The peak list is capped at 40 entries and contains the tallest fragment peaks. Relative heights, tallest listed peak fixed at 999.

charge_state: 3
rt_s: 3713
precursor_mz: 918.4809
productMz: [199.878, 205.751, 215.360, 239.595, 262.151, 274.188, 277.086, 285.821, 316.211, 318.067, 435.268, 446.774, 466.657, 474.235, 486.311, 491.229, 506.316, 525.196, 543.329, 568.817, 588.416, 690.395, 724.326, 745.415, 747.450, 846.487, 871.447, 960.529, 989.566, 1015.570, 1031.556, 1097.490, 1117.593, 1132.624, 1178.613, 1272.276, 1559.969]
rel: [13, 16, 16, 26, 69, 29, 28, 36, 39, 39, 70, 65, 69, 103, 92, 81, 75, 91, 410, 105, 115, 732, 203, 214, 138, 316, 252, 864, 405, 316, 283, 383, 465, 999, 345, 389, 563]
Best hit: ALIHALQLEM[+15.9949]GIDEATANGVFGPLTR [0.90]
Modified residues: oxidation on M10; Elemental formula: C121H197N33O38S; Calculated mass: 2752.4218 Da; Mass error: -0.3 ppm; Share of listed intensity explained: 53%; Bond coverage: 12 of 25; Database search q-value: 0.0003; From protein: Conserved secreted protein (CMN_00309, A0AAI8ZFZ3); Location: 90-115; Order not fixed by the main ion series: A1-H4, L6-Q7, L8-E9, G11-A15, G19-V20, P23-R26
Annotated peaks: 486.311 -> y4, 543.329 -> y5 +G, 690.395 -> y6 +F, 846.487 -> y8 +GV, 960.529 -> y9 +N, 1031.556 -> y10 +A, 1132.624 -> y11 +T, 435.268 -> b4, 506.316 -> b5 +A, 747.450 -> b7 +LQ, 989.566 -> b9 +LE, 568.817 -> b10(2+) +M[+15.9949], 277.086 -> int. EM[+15.9949]

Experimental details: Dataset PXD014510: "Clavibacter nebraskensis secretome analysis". The sample derives from Clavibacter nebraskensis NCPPB 2581. Cells removed by centrifugation and filtration; filtrate concentrated (10 kDa), TCA-acetone precipitation, reduction, alkylation, dialysis, trypsin digestion, C18 desalting; nanoLC (C18, 120 min gradient) Q Exactive. Sample details: material: bacterial secretome; strain: DOAB232 (weakly aggressive); medium: tomato xylem sap (non-host). The proteins underwent trypsin digestion. Mass spectrometer used: Q Exactive.